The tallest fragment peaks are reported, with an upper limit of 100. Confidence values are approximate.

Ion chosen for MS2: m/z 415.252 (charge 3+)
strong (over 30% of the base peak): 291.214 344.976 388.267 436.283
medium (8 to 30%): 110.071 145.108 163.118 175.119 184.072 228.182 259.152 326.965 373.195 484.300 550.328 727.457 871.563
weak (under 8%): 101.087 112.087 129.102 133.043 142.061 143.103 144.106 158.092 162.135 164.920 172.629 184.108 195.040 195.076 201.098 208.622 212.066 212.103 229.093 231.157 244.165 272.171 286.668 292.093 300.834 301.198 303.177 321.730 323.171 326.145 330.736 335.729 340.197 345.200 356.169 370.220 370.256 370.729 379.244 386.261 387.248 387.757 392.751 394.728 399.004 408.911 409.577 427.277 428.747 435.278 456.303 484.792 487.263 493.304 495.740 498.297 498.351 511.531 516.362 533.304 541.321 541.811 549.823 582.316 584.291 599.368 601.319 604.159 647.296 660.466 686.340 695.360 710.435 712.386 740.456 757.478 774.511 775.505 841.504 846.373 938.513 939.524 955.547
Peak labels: 291.214 -> y_1 +K[+144.1021]; 388.267 -> y_2 +P; 660.466 -> y_3 +K[+144.1021]; 330.736 -> y_3 2+; 774.511 -> y_4 +N; 387.757 -> y_4 2+; 871.563 -> y_5 +P; 436.283 -> y_5 2+; 493.304 -> y_6 2+ +N; 259.152 -> b_1 +[+144.1021]-N; 373.195 -> b_2 +N; 584.291 -> b_4 +PN; 428.747 -> b_5 2+ +K[+144.1021]; 370.256 -> y_2-H2O; 757.478 -> y_4-NH3; 379.244 -> y_4-NH3 2+; 484.792 -> y_6-NH3 2+; 356.169 -> b_2-NH3; 231.157 -> a_1; 345.200 -> a_2; 409.577 -> precursor-NH3 3+; 326.145 -> int NPN; 484.300 -> int PNK[+144.1021]; 145.108 -> cleaved tag
Interpretation: [+144.1021]-NNPNK[+144.1021]PK[+144.1021] (prob. 99%)
PTMs: an iTRAQ 4-plex tag on the N-terminus, an iTRAQ 4-plex tag on K5 and an iTRAQ 4-plex tag on K7 | Formula: C46[13C]9H94N15[15N]3O14 | Theoretical neutral mass: 1242.7410 Da | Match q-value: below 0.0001 | From protein: Nucleoside diphosphate kinase homolog 5 (Nme5, Q99MH5) | Residues: 195-201 | Stretches of unproven order: none

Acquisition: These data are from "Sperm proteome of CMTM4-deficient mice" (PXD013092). Sample origin: Mus musculus. Experimental condition: material: sperm; itraq mix: Cmtm4 knockout and wild type. The digest was prepared with trypsin. Recorded on Q Exactive.